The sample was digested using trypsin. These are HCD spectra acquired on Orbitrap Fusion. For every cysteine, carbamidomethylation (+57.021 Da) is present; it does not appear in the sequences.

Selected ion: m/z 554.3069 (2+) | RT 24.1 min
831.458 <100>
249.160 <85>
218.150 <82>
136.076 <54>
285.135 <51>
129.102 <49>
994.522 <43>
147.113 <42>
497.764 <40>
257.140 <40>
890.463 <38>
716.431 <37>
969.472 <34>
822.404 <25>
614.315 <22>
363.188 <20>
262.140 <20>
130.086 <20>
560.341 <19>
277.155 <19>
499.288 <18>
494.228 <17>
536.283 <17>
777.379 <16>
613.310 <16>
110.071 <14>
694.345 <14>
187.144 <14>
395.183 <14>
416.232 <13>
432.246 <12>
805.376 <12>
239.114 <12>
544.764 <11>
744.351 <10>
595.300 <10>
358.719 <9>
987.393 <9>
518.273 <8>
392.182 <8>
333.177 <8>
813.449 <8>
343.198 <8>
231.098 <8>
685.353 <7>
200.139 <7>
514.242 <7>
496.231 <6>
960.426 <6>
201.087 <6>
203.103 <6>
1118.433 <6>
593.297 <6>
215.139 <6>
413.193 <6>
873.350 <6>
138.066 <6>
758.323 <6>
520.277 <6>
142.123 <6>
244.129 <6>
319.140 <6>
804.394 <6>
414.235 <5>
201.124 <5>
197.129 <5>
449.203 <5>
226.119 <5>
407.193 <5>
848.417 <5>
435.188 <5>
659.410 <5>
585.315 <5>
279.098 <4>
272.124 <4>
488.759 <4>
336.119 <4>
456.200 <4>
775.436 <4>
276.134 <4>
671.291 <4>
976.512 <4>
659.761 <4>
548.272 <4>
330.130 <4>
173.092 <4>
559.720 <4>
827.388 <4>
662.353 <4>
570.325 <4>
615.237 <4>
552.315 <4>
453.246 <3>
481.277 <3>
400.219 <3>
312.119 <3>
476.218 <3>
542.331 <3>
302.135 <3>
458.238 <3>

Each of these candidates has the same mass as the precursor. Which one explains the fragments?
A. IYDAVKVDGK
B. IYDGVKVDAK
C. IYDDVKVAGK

B fits best.

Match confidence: confident
Peak annotations:
y_1-H2O 129.102
y_1-NH3 130.086
immonium Y 136.076
y_1 147.113
y_2-H2O 200.139
y_2-NH3 201.124
y_2 218.150
a_2 249.160
int(DGV) 272.124
b_2 277.155
int(YD) 279.098
y_3 333.177
int(YDG) 336.119
int(KVD) 343.198
y_7(2+) 358.719
b_3 392.182
int(DGVK) 400.219
y_4-H2O 414.235
y_8(2+) 416.232
y_4 432.246
int(YDGV) 435.188
b_4 449.203
y_9-H2O(2+) 488.759
y_9(2+) 497.764
a_5 520.277
y_5-H2O 542.331
b_5 548.272
y_5 560.341
y_6 659.410
y_7 716.431
b_7 775.436
y_8-H2O 813.449
y_8 831.458
b_8 890.463
y_9-H2O 976.512
y_9 994.522